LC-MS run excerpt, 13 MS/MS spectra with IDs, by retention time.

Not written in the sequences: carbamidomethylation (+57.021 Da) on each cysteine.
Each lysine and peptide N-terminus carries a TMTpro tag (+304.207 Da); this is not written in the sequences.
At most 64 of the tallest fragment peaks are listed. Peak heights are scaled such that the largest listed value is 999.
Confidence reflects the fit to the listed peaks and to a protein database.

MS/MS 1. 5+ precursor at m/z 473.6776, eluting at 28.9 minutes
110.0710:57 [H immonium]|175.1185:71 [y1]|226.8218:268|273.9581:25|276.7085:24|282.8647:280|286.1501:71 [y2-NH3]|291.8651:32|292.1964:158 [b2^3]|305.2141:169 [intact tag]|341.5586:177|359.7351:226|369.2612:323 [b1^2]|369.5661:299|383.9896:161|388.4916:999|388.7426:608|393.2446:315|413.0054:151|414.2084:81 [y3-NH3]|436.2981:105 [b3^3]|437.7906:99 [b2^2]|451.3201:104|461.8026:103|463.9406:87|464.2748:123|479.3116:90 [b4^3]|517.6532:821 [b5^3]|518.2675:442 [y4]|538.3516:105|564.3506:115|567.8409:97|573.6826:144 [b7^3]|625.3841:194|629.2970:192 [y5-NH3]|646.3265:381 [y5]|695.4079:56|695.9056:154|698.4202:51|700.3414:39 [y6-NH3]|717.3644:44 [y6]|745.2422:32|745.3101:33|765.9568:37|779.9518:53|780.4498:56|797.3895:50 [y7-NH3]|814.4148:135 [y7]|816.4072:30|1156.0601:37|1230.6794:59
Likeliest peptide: KHKEDPAQSQQR
Certainty: confident, 99%
Not ruled out: n/a
Mods: only the fixed ones | Bonds covered: 9 of 11

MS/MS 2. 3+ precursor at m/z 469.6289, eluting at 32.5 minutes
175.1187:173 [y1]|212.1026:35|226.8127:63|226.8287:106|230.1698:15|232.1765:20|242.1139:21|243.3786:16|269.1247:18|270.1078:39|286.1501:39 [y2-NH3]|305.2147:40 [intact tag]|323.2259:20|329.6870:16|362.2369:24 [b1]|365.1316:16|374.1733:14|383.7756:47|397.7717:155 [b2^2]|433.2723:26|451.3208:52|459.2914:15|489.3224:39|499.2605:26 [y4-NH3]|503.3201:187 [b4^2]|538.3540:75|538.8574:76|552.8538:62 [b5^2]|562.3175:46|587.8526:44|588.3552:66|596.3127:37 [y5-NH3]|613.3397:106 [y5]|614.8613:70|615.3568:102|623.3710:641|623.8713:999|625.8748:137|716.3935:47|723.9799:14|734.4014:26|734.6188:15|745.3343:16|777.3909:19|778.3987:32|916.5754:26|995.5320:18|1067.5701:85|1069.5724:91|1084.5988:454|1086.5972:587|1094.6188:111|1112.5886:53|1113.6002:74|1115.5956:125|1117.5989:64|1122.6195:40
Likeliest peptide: GKPNVQR
Certainty: fairly confident, 90%
Not ruled out: n/a
Mods: only the fixed ones | Bonds covered: 5 of 6

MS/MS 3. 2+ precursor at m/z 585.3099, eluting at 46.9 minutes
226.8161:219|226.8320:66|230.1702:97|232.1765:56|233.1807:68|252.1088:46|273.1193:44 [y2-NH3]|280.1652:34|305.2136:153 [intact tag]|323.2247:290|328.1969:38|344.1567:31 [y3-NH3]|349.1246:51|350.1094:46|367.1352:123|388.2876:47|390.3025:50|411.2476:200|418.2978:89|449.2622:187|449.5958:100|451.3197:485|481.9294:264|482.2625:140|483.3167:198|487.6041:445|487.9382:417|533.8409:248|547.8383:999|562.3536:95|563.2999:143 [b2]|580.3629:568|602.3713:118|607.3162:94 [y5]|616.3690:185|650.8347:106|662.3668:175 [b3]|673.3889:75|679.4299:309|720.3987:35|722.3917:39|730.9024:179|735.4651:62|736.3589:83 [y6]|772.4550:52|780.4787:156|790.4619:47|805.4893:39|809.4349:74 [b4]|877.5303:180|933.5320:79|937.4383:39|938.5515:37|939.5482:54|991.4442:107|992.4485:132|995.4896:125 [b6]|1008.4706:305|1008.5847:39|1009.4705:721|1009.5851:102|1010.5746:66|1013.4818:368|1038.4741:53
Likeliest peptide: EEVFADR
Certainty: fairly confident, 90%
Not ruled out: n/a
Mods: only the fixed ones | Bonds covered: 5 of 6

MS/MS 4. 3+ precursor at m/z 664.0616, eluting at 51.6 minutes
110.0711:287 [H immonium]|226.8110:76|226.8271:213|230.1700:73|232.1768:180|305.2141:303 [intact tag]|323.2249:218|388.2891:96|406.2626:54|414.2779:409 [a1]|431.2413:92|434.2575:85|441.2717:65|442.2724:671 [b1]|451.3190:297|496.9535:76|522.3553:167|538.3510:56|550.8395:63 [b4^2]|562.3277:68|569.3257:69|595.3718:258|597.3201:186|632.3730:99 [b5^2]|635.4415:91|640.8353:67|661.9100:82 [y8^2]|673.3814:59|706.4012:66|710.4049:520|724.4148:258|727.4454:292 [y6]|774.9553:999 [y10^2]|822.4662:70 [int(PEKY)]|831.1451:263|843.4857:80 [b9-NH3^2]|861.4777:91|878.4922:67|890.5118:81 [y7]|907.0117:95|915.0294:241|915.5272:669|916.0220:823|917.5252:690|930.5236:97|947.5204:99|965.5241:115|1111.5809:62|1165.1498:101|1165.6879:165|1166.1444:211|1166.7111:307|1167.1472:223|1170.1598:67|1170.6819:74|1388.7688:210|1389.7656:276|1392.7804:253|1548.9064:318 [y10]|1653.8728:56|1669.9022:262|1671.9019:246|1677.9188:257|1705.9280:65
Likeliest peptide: HPEKYPQLTIR
Certainty: fairly confident, 90%
Not ruled out: n/a
Mods: only the fixed ones | Bonds covered: 4 of 10
Apparently also in the isolation window: EYLPASYHEGSK [z=3] - 451.3190: y1 | 538.3510: y2 | 595.3718: y3 | 597.3201: b2 | 710.4049: b3 | 724.4148: y4 | 861.4777: y5 | 878.4922: b5 | 965.5241: b6

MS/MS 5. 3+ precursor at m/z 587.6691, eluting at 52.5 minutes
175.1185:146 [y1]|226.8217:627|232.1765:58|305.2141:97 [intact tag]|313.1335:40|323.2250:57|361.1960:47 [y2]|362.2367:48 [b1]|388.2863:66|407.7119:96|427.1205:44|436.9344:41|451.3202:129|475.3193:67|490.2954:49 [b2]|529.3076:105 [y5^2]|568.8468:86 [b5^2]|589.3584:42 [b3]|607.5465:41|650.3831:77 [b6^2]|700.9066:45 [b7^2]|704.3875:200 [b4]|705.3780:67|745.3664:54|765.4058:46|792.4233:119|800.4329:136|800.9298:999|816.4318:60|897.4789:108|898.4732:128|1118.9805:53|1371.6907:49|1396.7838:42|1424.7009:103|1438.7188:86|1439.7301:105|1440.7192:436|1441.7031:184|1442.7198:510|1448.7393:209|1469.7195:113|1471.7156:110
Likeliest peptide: GQVDKYTWR
Certainty: fairly confident, 90%
Not ruled out: n/a
Mods: only the fixed ones | Bonds covered: 8 of 8

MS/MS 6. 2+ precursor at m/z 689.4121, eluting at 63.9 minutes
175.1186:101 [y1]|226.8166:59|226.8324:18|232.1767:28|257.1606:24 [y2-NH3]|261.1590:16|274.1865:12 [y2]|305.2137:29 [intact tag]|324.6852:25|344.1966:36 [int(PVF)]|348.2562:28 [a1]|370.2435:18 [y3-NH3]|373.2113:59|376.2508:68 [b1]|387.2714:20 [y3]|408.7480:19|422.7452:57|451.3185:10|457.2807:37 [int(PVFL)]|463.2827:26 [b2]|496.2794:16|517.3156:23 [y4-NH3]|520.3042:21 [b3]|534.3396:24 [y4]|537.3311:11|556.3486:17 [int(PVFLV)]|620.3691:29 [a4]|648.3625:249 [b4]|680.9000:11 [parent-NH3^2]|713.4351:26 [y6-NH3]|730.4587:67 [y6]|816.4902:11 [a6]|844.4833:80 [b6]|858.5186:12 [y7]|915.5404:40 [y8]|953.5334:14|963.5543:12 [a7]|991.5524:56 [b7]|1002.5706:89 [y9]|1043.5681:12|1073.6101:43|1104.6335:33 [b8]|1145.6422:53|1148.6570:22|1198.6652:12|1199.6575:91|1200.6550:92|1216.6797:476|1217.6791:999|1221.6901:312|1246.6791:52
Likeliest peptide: ASGQPVFLVR
Certainty: confident, 99%
Not ruled out: n/a
Mods: only the fixed ones | Bonds covered: 8 of 9

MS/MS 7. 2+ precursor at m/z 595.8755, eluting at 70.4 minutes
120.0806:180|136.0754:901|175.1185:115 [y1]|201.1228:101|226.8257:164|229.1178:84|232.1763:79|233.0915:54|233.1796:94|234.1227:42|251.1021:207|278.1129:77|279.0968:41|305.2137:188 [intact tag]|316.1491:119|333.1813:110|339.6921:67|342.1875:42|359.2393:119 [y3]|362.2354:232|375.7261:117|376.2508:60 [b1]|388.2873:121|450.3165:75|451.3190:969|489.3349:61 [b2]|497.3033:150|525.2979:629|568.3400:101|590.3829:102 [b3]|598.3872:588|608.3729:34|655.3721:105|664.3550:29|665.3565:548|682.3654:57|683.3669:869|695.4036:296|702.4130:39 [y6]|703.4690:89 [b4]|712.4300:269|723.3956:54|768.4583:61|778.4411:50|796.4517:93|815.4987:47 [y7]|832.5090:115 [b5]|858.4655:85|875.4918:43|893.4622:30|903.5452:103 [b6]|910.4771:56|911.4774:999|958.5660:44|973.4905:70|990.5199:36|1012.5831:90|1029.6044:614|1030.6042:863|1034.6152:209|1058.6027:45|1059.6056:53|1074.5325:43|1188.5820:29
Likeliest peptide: ALTLEALR
Certainty: fairly confident, 90%
Not ruled out: n/a
Mods: only the fixed ones | Bonds covered: 7 of 7

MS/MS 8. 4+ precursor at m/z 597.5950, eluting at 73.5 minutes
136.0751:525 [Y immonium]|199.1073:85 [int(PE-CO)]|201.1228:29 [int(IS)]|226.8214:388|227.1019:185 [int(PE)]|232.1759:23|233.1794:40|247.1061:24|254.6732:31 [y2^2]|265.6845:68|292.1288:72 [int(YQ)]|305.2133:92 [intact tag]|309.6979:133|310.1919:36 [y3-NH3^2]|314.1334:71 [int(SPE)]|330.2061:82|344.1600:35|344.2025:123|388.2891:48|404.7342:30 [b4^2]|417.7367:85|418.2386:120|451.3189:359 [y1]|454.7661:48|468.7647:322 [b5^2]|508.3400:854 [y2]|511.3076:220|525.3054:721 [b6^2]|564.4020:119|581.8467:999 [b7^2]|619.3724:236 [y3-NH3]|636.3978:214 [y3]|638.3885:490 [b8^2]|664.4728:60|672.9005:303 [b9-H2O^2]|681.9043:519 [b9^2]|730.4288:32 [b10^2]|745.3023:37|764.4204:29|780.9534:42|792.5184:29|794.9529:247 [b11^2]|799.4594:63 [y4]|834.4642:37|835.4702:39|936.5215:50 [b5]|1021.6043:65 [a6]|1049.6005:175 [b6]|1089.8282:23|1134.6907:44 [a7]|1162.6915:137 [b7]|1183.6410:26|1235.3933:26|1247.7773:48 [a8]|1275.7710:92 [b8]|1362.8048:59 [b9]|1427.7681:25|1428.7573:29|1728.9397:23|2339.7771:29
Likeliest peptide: RAEFQIIISPEYQGK
Certainty: confident, 99%
Not ruled out: n/a
Mods: only the fixed ones | Bonds covered: 11 of 14

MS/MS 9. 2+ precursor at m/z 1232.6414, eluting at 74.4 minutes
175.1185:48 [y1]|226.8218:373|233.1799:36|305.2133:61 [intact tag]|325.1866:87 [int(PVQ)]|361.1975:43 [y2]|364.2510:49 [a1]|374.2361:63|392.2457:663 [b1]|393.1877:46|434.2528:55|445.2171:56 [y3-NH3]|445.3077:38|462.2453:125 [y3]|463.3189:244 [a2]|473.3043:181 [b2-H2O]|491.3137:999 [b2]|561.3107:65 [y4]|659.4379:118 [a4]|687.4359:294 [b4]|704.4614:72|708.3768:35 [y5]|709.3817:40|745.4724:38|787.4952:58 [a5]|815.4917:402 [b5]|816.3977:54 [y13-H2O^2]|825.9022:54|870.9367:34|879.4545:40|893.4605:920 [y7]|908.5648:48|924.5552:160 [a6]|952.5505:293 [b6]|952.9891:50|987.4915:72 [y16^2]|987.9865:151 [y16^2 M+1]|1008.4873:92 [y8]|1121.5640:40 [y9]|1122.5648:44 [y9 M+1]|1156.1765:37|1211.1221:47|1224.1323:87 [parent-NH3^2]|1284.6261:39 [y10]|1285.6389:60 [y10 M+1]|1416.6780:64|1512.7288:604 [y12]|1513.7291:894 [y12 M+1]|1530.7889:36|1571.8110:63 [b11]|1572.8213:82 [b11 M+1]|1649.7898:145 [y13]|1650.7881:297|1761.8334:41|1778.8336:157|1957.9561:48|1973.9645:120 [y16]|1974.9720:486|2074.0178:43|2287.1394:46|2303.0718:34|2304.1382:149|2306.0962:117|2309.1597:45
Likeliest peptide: SVPVQHPMYIDGQFVTWR
Certainty: confident, 99%
Not ruled out: n/a
Mods: only the fixed ones | Bonds covered: 14 of 17

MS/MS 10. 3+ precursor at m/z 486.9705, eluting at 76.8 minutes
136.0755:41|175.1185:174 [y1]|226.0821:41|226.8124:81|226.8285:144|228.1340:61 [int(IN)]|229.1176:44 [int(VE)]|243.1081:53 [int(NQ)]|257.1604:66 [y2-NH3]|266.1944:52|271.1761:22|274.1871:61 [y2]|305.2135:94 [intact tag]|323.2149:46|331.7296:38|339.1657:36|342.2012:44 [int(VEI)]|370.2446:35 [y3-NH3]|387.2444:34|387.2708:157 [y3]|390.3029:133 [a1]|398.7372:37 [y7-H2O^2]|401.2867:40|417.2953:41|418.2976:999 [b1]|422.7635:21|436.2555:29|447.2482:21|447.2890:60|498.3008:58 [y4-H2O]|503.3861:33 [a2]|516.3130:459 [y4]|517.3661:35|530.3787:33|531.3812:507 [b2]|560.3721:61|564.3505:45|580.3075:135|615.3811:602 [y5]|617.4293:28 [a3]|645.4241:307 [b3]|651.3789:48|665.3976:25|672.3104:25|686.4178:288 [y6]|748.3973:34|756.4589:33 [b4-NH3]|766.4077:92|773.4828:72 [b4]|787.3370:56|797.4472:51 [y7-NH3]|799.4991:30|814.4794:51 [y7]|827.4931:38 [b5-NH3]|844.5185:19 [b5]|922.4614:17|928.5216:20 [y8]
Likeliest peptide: LINQAVEIVR
Certainty: confident, 99%
Not ruled out: n/a
Mods: only the fixed ones | Bonds covered: 9 of 9

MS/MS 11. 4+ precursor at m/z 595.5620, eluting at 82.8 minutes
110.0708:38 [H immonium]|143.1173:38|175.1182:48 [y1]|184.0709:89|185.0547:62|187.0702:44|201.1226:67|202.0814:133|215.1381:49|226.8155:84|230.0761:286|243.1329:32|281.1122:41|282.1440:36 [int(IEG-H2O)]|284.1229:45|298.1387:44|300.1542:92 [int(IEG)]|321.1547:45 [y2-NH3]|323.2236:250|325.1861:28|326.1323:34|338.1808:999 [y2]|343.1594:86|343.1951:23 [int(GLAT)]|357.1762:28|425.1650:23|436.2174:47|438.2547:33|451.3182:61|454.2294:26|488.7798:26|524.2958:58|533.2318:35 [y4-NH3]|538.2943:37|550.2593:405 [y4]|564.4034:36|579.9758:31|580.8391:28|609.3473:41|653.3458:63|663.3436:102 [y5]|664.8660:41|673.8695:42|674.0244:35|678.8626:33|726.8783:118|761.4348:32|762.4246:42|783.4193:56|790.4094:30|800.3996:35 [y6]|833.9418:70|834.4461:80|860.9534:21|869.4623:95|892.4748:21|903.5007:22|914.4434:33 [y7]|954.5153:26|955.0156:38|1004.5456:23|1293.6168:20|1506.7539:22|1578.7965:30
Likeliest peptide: NDIEGLATLFSNHIPDYR
Certainty: fairly confident, 90%
Not ruled out: n/a
Mods: only the fixed ones | Bonds covered: 6 of 17

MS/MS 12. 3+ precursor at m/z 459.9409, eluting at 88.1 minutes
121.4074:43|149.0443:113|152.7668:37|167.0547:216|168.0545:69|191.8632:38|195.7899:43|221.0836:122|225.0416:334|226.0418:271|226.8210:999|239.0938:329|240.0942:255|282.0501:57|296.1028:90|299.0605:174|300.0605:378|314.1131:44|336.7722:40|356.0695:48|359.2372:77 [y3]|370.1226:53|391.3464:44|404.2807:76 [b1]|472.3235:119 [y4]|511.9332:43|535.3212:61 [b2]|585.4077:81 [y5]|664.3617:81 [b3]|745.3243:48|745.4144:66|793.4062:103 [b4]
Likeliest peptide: VMEEILALR
Certainty: fairly confident, 90%
Not ruled out: n/a
Mods: only the fixed ones | Bonds covered: 6 of 8

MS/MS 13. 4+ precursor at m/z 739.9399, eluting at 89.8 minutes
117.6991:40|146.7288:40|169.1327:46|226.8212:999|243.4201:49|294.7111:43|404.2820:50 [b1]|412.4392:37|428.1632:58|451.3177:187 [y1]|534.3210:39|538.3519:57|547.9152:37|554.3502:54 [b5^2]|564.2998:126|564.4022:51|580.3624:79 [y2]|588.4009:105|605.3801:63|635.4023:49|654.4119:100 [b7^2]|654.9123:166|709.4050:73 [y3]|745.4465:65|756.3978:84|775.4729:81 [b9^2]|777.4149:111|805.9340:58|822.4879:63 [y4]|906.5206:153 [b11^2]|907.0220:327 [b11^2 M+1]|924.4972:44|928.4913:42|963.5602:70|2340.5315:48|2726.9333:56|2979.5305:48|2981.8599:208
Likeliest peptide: VKVGDTVIEFDLPLLEEK
Certainty: confident, 99%
Not ruled out: n/a
Mods: only the fixed ones | Bonds covered: 9 of 17

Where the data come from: Enzyme: trypsin. Instrument of acquisition: Orbitrap Fusion Lumos.